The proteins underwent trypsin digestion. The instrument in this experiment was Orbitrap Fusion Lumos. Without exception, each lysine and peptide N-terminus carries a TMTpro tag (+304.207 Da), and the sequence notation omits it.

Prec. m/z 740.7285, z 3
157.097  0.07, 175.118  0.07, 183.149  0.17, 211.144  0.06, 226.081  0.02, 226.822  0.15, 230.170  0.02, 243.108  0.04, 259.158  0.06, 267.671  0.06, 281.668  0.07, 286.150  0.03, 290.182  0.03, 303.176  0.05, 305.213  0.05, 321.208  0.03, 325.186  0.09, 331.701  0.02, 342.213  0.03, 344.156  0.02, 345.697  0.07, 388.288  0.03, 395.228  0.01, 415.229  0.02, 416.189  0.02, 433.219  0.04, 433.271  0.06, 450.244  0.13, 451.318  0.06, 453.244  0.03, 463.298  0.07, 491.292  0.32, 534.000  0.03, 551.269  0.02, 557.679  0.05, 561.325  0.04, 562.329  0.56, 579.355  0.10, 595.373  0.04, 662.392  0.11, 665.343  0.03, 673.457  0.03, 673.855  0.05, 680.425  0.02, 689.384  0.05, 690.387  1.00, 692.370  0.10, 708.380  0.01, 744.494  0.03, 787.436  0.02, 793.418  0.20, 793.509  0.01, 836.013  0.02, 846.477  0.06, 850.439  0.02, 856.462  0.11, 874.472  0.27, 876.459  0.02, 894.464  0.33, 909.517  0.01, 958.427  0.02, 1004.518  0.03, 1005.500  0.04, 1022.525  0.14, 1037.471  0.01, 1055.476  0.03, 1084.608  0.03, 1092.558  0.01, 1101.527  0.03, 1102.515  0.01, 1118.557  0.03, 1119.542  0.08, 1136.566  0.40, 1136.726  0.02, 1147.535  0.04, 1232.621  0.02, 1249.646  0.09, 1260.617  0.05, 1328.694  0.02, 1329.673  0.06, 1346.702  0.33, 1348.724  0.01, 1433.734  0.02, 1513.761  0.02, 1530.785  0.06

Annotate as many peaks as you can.
175.12,y1
183.15,int. PI-CO
211.14,int. PI
243.11,int. NQ
286.15,y2-NH3
303.18,y2
305.21,intact tag
325.19,int. PIN
344.16,int. NQT
395.23,int. PSPI
433.22,y3-NH3
450.24,y3
453.24,int. PINQ
463.30,a1
491.29,b1
562.33,b2
662.39,a3
665.34,y11-NH3++
673.86,y11++
690.39,b3
692.37,y5
787.44,b4
793.42,y6
846.48,a5
856.46,b5-H2O
874.47,b5
876.46,y7-H2O
894.46,y7
1004.52,y8-H2O
1005.50,y8-NH3
1022.53,y8
1084.61,b7
1118.56,y9-H2O
1119.54,y9-NH3
1136.57,y9
1232.62,y10-NH3
1249.65,y10
1328.69,y11-H2O
1329.67,y11-NH3
1346.70,y11
1433.73,y12
1513.76,y13-NH3
1530.79,y13

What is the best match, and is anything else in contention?
WAQPSPINQTTEIFQR
Reliability: 0.99

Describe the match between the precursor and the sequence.
Theoretical m/z = 740.7293, thus error = -1.0 ppm.

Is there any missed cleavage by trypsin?
None.

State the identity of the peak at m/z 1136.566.
Identity of m/z 1136.566: y9 - the last 9 residues (NQTTEIFQR), charge 1+.

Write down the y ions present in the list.
y1, y2, y3, y5, y6, y7, y8, y9, y10, y11, y12 and y13.